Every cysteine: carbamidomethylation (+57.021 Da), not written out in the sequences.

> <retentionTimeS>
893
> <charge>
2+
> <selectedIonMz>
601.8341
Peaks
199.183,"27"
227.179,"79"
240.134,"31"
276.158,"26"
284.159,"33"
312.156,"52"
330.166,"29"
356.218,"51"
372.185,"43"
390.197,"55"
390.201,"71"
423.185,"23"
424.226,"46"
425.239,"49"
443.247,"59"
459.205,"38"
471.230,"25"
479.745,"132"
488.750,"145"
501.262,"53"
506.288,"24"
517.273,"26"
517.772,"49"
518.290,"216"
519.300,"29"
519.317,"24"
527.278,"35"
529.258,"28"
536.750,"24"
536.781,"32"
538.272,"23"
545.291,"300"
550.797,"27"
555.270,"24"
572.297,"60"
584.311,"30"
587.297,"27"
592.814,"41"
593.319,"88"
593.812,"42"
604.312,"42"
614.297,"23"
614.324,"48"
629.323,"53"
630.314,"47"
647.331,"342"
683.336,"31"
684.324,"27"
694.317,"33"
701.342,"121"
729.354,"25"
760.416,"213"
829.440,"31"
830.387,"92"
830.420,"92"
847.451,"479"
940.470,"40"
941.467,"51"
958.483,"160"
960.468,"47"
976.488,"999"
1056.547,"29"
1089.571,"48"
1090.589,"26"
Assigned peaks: y2+ +EK = 276.158, y3+ +N = 390.197, y4+ +K = 518.290, y5+ +E = 647.331, y6+ +I = 760.416, y7+ +S = 847.451, y7++ = 424.226, y8+ +E = 976.488, y8++ = 488.750, y9+ +I = 1089.571, y9++ = 545.291, b3+ +LIE = 356.218, b4+ +S = 443.247, b9+ = 1056.547, y3-H2O+ = 372.185, y4-NH3+ = 501.262, y5-H2O+ = 629.323, y5-NH3+ = 630.314, y7-H2O+ = 829.440, y7-NH3+ = 830.420, y8-H2O+ = 958.483, y8-H2O++ = 479.745, y9-NH3++ = 536.781, b4-H2O+ = 425.239, a2+ = 199.183, p-NH3++ = 593.319, IES-H2O internal = 312.156, IES internal = 330.166, ESIE internal = 459.205
Ranked matches:
  LIESIEKNEK (confidence 0.99)
Formula: C52H91N13O19; Mass error: -1.5 ppm; Intensity explained: 74%; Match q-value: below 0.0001

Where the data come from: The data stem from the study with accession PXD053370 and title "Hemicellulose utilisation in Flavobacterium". Sampled organism(s): Flavobacterium sp. F52. Experimental condition: strain: DSM2064 (UW101); material: whole cells; medium: minimal A medium with xyloglucan. Proteins were subjected to digestion with trypsin. Recorded on Orbitrap Fusion.